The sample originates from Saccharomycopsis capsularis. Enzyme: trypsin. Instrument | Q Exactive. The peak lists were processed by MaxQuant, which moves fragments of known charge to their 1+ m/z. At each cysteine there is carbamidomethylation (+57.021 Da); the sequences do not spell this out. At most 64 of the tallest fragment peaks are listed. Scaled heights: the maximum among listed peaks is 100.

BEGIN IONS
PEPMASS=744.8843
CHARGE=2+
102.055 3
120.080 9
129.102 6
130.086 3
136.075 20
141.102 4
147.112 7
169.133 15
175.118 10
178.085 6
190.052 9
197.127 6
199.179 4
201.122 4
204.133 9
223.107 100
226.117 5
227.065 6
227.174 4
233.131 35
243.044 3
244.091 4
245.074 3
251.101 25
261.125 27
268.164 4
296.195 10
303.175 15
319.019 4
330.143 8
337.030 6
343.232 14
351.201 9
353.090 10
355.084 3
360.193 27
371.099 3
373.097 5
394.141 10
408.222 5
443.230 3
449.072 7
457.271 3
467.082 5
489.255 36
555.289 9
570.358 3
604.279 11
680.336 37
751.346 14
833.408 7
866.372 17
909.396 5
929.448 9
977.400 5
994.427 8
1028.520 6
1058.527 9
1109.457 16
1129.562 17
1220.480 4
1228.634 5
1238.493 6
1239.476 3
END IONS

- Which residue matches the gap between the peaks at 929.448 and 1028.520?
  That is a gap of 99.072, so it matches valine (V) (residue mass 99.068).

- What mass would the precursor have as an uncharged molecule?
  It is 1487.754 Da, since (m/z − 1.00728) × 2 gives that value.

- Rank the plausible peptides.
  - M(+15.99)LVTVDEDLNPVK (confidence 99%)

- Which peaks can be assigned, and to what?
  102.055: immonium E
129.102: y1-H2O
130.086: y1-NH3
147.112: y1
197.127: b2-CH4SO
233.131: a2
261.125: b2
296.195: b3-CH4SO
343.232: y3
360.193: b3
443.230: b4-H2O
457.271: y4
570.358: y5
929.448: y8
1028.520: y9
1129.562: y10
1228.634: y11